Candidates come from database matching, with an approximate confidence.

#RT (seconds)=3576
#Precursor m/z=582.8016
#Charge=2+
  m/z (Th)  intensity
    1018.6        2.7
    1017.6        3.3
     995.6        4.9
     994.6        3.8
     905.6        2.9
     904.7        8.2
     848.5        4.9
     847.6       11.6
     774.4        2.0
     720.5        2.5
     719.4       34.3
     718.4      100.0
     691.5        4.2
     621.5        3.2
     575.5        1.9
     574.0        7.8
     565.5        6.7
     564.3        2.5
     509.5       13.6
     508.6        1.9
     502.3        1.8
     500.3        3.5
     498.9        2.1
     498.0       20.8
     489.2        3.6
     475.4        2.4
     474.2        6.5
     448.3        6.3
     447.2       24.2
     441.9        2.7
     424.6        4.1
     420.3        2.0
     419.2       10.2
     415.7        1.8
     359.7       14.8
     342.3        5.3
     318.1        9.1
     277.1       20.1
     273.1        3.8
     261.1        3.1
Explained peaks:
261.1  y2
474.2  y4
621.5  y5
718.4  y6
359.7  y6^2
847.6  y7
424.6  y7^2
994.6  y8
498.0  y8^2
318.1  b3
447.2  b4
691.5  b6
904.7  b8
1017.6  b9
509.5  b9^2
419.2  a4
574.0  precursor-H2O^2
448.3  b4 M+1
475.4  y4 M+1
719.4  y6 M+1
848.5  y7 M+1
905.6  b8 M+1
Putative IDs:
- GIFEPFGRIE: secure, 99%
Error: -7.6 ppm
Share of listed intensity explained: 81%
Bond coverage: 7 of 9
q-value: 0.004
Source protein: RNA-binding protein 39 (RBM39, Q14498)
Location: 268-277
Measured neutral mass: 1163.589 Da
Termini: one end was not made by the enzyme

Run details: Taxonomy: Homo sapiens. Enzyme: trypsin. Fragmentation: CID; instrument: LTQ Orbitrap Velos. The fragment scans are low resolution (about ±0.5 m/z).